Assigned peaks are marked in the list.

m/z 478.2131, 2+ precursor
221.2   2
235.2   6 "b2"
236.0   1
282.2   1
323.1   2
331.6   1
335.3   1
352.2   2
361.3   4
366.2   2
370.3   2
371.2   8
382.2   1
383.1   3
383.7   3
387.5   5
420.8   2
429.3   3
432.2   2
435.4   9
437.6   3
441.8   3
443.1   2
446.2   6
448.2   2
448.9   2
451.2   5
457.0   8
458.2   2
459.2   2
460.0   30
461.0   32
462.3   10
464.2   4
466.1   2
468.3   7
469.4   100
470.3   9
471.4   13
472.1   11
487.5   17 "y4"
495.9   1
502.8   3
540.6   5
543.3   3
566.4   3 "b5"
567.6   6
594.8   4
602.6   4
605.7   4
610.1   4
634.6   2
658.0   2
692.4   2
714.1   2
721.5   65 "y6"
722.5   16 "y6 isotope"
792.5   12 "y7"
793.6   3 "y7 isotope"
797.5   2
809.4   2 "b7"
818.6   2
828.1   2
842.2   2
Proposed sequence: YASM[Oxidation]PQDK (confidence 99%)
Modifications: oxidation on M4
Calculated mass: 954.4117 Da
Intensity explained: 26%
Bond coverage: 5 of 7
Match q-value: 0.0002

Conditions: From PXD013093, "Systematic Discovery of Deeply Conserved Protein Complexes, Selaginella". The sample was taken from Selaginella moellendorffii. Native extract in Tris/NaCl/NP40 buffer; SEC or triple-column ion exchange (PolyWax, PolyWax, PolyCAT) HPLC fractionation; SP3 or ultrafiltration buffer exchange, reduction/alkylation, trypsin digest, C18 desalting; 75 min data-dependent LC-MS/MS on Orbitrap Fusion/Lumos. Experimental condition: run type: fraction series; material: green tissue; extract: native protein extract, size exclusion chromatography; fraction: SEC fraction 03. The enzyme used for digestion was trypsin. The mass spectrometer used for acquisition was Orbitrap Fusion Lumos. Fragment tolerance: 0.5 m/z.